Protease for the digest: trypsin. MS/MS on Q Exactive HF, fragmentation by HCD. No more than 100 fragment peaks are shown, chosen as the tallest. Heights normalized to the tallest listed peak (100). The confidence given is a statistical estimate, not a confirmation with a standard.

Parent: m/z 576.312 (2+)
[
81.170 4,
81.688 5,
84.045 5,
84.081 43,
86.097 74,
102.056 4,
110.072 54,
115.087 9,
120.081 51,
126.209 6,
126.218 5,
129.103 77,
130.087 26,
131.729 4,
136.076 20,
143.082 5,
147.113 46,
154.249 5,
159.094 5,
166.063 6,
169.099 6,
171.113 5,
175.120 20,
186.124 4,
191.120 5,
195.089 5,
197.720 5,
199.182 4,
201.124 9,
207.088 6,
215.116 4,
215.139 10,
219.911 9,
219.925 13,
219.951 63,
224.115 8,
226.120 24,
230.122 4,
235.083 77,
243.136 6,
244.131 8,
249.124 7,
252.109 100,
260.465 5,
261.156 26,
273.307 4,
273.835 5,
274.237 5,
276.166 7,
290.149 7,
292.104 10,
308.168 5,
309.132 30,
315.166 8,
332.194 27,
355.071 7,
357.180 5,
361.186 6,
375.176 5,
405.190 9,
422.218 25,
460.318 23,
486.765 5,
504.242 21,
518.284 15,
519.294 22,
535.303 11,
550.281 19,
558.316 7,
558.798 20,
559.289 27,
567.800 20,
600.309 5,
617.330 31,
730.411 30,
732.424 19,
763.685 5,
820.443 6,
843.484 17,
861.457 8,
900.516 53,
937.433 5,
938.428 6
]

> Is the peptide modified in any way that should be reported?
Nope.

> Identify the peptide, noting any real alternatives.
1. NHGIILGDANK [0.99]

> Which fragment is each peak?
84.081 = imm K-NH3; 86.097 = imm L/I; 110.072 = imm H; 129.103 = y1-H2O; 130.087 = y1-NH3; 147.113 = y1; 171.113 = internal GI; 195.089 = internal HG; 224.115 = a2; 235.083 = b2-NH3; 244.131 = y2-NH3; 252.109 = b2; 261.156 = y2; 292.104 = b3-NH3; 309.132 = b3; 315.166 = y3-NH3; 332.194 = y3; 357.180 = internal LGDA; 405.190 = b4-NH3; 422.218 = b4; 504.242 = y5; 519.294 = y10²⁺; 535.303 = b5; 567.800 = p-NH3²⁺; 600.309 = y6-NH3; 617.330 = y6; 730.411 = y7; 820.443 = b8; 843.484 = y8; 900.516 = y9

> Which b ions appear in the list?
b2, b3, b4, b5 and b8.

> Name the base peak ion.
The signal at m/z 252.109 corresponds to b2, namely the first 2 residues (NH), charge 1+.